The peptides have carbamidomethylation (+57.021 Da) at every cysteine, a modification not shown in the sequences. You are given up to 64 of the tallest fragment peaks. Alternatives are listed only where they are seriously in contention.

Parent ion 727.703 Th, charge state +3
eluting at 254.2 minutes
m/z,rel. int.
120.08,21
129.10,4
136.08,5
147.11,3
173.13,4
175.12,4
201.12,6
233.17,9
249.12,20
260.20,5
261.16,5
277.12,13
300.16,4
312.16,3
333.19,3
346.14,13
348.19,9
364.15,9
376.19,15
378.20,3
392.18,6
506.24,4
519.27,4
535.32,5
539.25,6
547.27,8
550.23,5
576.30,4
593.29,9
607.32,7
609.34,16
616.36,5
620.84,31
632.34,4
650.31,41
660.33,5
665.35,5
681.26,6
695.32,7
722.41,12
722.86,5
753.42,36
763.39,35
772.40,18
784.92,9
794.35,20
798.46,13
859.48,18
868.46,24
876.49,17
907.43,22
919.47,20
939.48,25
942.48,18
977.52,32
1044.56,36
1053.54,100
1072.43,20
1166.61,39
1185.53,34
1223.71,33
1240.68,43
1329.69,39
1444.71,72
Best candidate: FESLFIDYINAN(deam)HQDILK
Chance of being right: 99%
Chemical formula: C101H149N23O31; Calculated monoisotopic mass: 2180.0790 Da; Bonds covered: 12 of 17; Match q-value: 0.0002
What each peak is:
120.08,immonium F
129.10,y1-H2O
136.08,immonium Y
147.11,y1
173.13,int. SL-CO
201.12,int. SL
233.17,int. LF-CO
249.12,a2
260.20,y2
261.16,int. LF
277.12,b2
346.14,b3-H2O
348.19,int. SLF
364.15,b3
376.19,int. FID
392.18,int. IDY
539.25,int. FIDY
616.36,y5
665.35,y11^2
722.86,y12^2
753.42,y6
868.46,y7
939.48,y8
1053.54,y9
1166.61,y10
1329.69,y11
1444.71,y12

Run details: Organisms in this study: Homo sapiens and Toxoplasma gondii RH. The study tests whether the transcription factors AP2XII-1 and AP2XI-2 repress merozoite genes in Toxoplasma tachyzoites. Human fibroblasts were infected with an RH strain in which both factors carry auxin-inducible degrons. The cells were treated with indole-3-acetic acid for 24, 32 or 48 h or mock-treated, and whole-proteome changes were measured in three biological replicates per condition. Recorded for this sample: strain: RH AP2XII-1 mAID / AP2XI-2 mAID; material: infected human foreskin fibroblast cells; genotype: AP2XII-1 and AP2XI-2 conditional double knockdown (auxin-inducible degron); treatment: indole-3-acetic acid (AP2 depletion); time: 48 h; medium: DMEM with 10% fetal bovine serum. Peptides were generated by digestion with trypsin. Mass spectrometer: Q Exactive HF.